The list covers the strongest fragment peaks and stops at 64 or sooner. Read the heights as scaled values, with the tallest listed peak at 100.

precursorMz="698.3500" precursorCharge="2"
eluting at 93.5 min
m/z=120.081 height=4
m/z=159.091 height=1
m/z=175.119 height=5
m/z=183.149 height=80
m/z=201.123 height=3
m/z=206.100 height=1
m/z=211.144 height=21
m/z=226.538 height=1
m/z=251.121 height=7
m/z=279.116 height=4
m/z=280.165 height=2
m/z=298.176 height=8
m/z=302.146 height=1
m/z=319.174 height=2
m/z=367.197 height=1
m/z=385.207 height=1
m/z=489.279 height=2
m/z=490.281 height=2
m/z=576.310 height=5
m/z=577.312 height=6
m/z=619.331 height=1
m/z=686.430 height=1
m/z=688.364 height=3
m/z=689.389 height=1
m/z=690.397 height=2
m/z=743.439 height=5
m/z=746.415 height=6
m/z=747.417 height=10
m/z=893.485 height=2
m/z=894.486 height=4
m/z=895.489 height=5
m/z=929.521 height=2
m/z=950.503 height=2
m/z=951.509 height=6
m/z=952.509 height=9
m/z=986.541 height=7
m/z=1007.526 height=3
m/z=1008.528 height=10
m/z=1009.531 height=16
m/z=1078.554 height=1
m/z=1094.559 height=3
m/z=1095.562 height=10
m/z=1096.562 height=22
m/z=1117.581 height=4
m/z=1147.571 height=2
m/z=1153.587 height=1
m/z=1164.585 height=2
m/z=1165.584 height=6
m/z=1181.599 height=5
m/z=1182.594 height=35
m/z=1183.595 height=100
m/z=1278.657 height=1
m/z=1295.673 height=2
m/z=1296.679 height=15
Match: MFMGWGGVLIER (90%)
Mods: none
Calculated mass: 1394.6839 Da
Bonds covered: 5 of 11
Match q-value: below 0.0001
Precursor neutral mass: 1394.685 Da
Cleavage: one end was not made by the enzyme
Fragment annotation: immonium F (120.08), immonium W (159.09), y1 (175.12), a2 (251.12), b2 (279.12), y7 (743.44), y8 (929.52), y9 (986.54), y10 (1117.58)

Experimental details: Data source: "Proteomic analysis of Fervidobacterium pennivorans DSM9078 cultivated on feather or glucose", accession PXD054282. Origin (species): Fervidobacterium pennivorans DSM 9078. Sample conditions: strain: DSM 9078; genome: CP003260. The digest was prepared with trypsin. Recorded on Orbitrap Exploris 480.